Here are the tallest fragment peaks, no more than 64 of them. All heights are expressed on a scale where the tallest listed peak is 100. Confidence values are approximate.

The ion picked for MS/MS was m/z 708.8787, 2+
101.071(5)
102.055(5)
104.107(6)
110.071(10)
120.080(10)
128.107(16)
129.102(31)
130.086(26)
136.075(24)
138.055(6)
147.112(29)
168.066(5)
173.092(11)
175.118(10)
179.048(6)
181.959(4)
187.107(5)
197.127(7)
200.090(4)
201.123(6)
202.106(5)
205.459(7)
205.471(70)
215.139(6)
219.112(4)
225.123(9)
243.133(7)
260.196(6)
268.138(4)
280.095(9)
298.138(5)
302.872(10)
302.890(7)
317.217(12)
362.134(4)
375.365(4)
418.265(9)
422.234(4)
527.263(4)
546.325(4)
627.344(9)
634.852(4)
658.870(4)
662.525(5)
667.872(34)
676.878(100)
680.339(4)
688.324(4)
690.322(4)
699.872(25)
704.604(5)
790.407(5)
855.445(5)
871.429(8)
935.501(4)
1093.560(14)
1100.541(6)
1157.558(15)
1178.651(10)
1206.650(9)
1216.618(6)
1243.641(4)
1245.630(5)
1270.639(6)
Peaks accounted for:
ion	m/z
y1 +K	147.11
y2 +I	260.20
y3 +G	317.22
y4 +T	418.27
y5 +Q	546.33
y7 +PM[+15.9949]	790.41
b2 +[+42.0106]-IS	243.13
b5 +VRE	627.34
b7 +PM[+15.9949]	871.43
b9 +QT	1100.54
b10 +G	1157.56
b11 +I	1270.64
y1-H2O	129.10
y1-NH3	130.09
y11-H2O	1243.64
b2-H2O	225.12
b10-CH4SO	1093.56
b11-CH4SO	1206.65
a1	128.11
a2	215.14
precursor-CH4SO++	676.88
precursor-H2O++	699.87
Imm-Q	101.07
Imm-E	102.06
Interpretation: [+42.0106]-ISVREPM[+15.9949]QTGIK, favoured, 75%; else [+42.0106]-ISVREP[+15.9949]MQTGIK, outside chance, 10%
Source protein: ATP synthase F(1) complex subunit alpha, mitochondrial (Atp5f1a, Q03265) | Residues: 183-194 | Neutral mass: 1415.743 Da

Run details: Biological source: Mus musculus. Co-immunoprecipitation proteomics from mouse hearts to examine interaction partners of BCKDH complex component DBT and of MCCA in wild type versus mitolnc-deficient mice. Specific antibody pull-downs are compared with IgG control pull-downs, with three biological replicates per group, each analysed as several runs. Conditions of this sample: treatment: anti-DBT antibody pull-down. For digestion, trypsin was used. Spectra were acquired by HCD fragmentation; the instrument was Q Exactive.